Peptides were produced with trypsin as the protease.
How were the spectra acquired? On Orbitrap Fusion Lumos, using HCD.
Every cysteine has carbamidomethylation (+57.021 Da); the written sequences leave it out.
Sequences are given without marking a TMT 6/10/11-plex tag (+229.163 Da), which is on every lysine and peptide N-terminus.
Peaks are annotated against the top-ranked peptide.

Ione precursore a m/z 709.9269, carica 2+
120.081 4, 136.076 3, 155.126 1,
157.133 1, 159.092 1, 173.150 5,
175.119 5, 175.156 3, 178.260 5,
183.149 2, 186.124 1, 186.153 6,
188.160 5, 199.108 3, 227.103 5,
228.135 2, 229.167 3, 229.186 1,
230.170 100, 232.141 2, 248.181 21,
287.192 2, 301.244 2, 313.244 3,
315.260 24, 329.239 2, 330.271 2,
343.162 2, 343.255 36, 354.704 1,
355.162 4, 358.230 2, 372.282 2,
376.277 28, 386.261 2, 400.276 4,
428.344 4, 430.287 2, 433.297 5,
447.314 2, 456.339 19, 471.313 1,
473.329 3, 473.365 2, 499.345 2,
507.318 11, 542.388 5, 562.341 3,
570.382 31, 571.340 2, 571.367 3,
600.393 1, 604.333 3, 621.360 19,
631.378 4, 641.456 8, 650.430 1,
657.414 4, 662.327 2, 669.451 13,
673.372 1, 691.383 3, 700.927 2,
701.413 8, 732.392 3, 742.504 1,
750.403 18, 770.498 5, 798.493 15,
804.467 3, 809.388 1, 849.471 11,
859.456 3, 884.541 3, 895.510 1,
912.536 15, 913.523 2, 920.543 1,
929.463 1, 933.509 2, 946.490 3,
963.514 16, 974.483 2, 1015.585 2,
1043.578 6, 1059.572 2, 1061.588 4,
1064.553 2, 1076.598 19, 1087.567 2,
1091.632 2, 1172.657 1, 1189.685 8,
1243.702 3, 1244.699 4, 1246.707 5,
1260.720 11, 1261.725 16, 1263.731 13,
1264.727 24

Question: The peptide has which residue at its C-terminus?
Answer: K = lysine.

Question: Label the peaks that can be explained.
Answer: 376.277 [y1], 507.318 [y2], 621.360 [y3], 750.403 [y4], 849.471 [y5], 963.514 [y6], 1076.598 [y7], 343.255 [b1], 456.339 [b2], 570.382 [b3], 669.451 [b4], 798.493 [b5], 912.536 [b6], 1043.578 [b7], 604.333 [y3-NH3], 732.392 [y4-H2O], 946.490 [y6-NH3], 1059.572 [y7-NH3], 895.510 [b6-NH3], 315.260 [a1], 428.344 [a2], 542.388 [a3], 641.456 [a4], 770.498 [a5], 884.541 [a6], 1015.585 [a7], 700.927 [prec-H2O^2], 701.413 [prec-NH3^2], 228.135 [int LN], 343.162 [int NVE], 230.170 [tag ion]

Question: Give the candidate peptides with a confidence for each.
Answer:
1) LLNVENMK [0.99]

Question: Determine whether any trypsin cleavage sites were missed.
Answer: No, none.

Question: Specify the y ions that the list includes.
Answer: y1, y2, y3, y4, y5, y6 and y7.

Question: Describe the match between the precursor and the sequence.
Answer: Calc. m/z 709.9257, error +1.7 ppm.

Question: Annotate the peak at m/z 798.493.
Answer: The ion at m/z 798.493 is b5, corresponding to the first 5 residues (LLNVE), charge 1+.